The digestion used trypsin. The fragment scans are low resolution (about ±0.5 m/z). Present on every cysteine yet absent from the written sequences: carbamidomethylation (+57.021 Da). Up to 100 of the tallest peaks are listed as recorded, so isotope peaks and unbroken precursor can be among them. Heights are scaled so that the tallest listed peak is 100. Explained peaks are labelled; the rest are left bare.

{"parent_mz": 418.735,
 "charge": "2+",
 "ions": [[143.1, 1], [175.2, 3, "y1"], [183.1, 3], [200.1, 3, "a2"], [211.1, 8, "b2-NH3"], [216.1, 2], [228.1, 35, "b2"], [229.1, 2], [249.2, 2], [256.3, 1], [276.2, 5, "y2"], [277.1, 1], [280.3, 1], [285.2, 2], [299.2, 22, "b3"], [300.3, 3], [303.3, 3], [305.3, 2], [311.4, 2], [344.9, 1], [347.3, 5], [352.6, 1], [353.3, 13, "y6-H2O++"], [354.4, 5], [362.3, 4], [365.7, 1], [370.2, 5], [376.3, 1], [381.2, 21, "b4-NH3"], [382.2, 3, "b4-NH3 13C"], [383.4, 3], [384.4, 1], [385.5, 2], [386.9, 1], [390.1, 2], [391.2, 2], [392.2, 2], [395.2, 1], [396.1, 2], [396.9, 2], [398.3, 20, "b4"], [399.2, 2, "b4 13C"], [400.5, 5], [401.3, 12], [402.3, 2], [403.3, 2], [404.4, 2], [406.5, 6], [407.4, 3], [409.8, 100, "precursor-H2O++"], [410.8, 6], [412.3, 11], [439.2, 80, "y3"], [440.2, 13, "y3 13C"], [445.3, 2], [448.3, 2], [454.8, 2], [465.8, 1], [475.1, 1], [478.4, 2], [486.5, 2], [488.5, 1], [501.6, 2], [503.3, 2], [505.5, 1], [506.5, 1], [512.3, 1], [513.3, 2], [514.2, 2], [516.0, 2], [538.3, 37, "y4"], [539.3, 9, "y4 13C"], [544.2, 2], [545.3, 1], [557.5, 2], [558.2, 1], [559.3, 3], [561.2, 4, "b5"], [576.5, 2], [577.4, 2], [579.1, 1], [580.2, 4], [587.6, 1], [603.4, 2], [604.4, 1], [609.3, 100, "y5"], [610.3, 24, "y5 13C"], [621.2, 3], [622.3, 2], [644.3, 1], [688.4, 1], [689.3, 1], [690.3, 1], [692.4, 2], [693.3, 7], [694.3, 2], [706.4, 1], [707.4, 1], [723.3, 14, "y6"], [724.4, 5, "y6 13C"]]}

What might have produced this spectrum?
1. INAVYTR (confident)

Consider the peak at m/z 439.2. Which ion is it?
What appears at m/z 439.2 is y3, namely the last 3 residues (YTR), charge 1+.

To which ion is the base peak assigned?
The annotation at m/z 609.3 is y5, which stands for the last 5 residues (AVYTR), charge 1+.

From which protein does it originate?
Small ribosomal subunit protein uS15m (A0A8W8J3R2), residues 321 to 327 (other genes whose proteins hold it: 2).

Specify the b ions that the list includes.
b2, b3, b4 and b5.